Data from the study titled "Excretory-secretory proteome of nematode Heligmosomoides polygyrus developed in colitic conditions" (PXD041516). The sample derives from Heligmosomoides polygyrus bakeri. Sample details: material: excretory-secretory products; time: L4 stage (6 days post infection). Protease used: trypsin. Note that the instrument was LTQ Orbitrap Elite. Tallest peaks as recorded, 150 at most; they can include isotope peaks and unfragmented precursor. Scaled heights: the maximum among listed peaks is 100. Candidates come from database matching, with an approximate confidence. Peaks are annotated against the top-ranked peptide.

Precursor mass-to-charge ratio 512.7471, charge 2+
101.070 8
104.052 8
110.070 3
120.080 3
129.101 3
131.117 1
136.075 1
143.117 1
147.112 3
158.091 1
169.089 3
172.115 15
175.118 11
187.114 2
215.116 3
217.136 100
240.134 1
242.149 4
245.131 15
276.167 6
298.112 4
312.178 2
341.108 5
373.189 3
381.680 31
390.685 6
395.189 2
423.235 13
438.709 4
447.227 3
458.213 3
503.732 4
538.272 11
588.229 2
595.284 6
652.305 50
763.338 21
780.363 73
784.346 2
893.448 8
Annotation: 101.070 [immonium Q] | 104.052 [immonium M] | 120.080 [immonium F] | 158.091 [y1-NH3+] | 175.118 [y1+] | 217.136 [a2+] | 242.149 [int. IQ] | 245.131 [b2+] | 276.167 [y2+] | 373.189 [b3+] | 381.680 [y7-H2O++] | 390.685 [y7++] | 423.235 [y3+] | 438.709 [y8-NH3++] | 447.227 [y8++] | 595.284 [y5+] | 652.305 [y6+] | 763.338 [y7-NH3+] | 780.363 [y7+] | 893.448 [y8+]
Possible identities:
1. MIQGGDFTR - 99%
Chemical formula: C43H69N13O14S; Explained intensity: 84%; Cleavages seen: 7 of 8; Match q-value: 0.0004; Measured neutral mass: 1023.480 Da